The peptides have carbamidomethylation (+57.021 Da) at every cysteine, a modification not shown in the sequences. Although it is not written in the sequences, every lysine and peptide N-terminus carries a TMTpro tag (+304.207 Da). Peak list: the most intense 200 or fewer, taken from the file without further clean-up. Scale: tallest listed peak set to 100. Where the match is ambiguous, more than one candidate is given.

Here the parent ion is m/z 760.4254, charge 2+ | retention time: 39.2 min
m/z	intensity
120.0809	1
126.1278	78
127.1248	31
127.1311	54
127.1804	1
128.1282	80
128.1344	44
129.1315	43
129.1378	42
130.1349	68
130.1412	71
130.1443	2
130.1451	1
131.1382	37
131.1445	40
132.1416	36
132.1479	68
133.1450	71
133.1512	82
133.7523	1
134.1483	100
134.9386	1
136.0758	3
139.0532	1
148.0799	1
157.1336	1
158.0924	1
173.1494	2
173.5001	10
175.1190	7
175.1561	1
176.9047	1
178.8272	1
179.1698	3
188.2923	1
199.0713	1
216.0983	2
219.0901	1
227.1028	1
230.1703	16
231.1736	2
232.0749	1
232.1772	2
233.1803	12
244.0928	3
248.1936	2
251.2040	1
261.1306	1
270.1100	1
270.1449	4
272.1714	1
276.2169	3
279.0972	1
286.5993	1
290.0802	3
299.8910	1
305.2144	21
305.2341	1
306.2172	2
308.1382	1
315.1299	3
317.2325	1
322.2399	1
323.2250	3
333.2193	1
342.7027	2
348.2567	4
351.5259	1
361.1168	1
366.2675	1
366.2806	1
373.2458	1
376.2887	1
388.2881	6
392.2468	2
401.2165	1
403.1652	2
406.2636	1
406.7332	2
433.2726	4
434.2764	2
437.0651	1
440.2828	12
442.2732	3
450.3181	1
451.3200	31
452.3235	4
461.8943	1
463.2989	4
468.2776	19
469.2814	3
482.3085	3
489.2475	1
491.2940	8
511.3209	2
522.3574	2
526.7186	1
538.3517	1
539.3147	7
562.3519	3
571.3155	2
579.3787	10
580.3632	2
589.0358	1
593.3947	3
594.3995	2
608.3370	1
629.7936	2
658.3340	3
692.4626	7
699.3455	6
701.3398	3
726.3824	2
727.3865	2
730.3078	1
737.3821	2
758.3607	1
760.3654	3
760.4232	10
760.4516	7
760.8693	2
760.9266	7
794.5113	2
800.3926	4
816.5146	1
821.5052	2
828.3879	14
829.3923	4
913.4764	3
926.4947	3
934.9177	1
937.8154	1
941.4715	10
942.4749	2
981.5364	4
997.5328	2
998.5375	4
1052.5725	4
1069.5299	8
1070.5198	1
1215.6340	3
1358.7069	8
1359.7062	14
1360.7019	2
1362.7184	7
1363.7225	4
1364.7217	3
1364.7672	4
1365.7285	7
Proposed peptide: YACELQK
Estimated confidence: 0.99
Modified residues: only the fixed ones | Elemental formula: C55[13C]14H112N12[15N]4O19S | Precursor mass error: +0.1 ppm | Bond coverage: 6 of 6 | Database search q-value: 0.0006 | Source protein: Cx9C motif-containing protein 4 (Cmc4, A6KNC3) | Position in protein: 10-16 | Species: Rattus norvegicus | Neutral mass: 1518.836 Da | Residues the ladder does not order: none
Fragment matches:
mz,ion
126.1278,reporter ion
127.1248,reporter ion
127.1311,reporter ion
128.1282,reporter ion
128.1344,reporter ion
129.1315,reporter ion
129.1378,reporter ion
130.1349,reporter ion
130.1412,reporter ion
130.1443,reporter ion
130.1451,reporter ion
131.1382,reporter ion
131.1445,reporter ion
132.1416,reporter ion
132.1479,reporter ion
133.1450,reporter ion
133.1512,reporter ion
134.1483,reporter ion
136.0758,immonium Y
305.2144,whole tag
306.2172,whole tag isotope
361.1168,internal-ACE
403.1652,internal-CEL
440.2828,a1
451.3200,y1
452.3235,y1 isotope
468.2776,b1
469.2814,b1 isotope
511.3209,a2
539.3147,b2
562.3519,y2-NH3
579.3787,y2
692.4626,y3
699.3455,b3
760.4232,precursor 2+
760.9266,precursor 2+ isotope
800.3926,a4
821.5052,y4
828.3879,b4
829.3923,b4 isotope
913.4764,a5
941.4715,b5
942.4749,b5 isotope
981.5364,y5
1052.5725,y6
1069.5299,b6

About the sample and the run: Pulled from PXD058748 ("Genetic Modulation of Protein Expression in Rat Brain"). organism=Rattus norvegicus. Conditions of this sample: material: whole brain. Cleavage enzyme: trypsin. MS/MS on Orbitrap Fusion, fragmentation by HCD.